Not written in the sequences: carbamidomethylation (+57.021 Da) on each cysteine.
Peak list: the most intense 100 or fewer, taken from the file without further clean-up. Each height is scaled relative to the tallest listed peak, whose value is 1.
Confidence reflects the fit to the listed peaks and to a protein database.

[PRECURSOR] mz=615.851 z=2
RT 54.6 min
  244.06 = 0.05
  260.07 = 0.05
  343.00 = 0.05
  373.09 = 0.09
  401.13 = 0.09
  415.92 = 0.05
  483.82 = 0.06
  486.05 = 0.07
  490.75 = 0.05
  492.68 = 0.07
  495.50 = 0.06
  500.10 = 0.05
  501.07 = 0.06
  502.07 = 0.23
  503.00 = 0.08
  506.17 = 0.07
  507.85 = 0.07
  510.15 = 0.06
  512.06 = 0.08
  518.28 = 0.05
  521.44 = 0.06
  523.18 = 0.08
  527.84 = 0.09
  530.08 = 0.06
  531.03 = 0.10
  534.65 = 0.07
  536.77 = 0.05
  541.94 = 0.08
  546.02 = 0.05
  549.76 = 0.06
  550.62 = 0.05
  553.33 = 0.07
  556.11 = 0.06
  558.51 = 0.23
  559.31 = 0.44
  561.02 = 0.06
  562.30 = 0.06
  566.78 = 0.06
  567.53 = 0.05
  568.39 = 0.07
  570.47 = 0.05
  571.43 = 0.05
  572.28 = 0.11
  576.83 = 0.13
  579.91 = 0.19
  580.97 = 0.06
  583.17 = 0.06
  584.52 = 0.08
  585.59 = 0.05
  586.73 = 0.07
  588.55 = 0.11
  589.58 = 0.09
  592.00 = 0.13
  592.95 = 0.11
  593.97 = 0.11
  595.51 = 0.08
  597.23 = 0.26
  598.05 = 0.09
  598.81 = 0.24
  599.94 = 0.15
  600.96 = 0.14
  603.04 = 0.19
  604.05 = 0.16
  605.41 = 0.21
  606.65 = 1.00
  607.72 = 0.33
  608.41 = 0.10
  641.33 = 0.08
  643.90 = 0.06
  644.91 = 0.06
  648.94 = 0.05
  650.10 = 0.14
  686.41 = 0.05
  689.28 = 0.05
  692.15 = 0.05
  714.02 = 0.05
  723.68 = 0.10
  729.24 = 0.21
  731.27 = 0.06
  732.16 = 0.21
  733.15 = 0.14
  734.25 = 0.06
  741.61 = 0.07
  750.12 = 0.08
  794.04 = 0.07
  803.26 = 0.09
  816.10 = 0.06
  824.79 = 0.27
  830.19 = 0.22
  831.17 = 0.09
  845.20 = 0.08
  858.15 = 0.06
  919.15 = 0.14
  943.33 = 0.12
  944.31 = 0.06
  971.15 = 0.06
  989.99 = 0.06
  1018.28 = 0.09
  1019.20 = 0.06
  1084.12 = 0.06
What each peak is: 373.09 y3; 830.19 y7; 943.33 y8; 401.13 b4; 858.15 b8; 597.23 y5-18; 502.07 y4 or b5; 729.24 y6 or b7; 606.65 precursor-18(2+); 831.17 y7 M+1; 944.31 y8 M+1
Assignment: ASELTNIEILK, 0.99
Calculated monoisotopic mass: 1229.6867 Da
Matched intensity: 23%
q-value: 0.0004
Observed mass: 1229.687 Da
Order not fixed by the main ion series: A1-E3, T5-E8, I9-K11

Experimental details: For digestion, trypsin was used. Peptide fragmentation: CID. The fragment scans are low resolution (about ±0.5 m/z).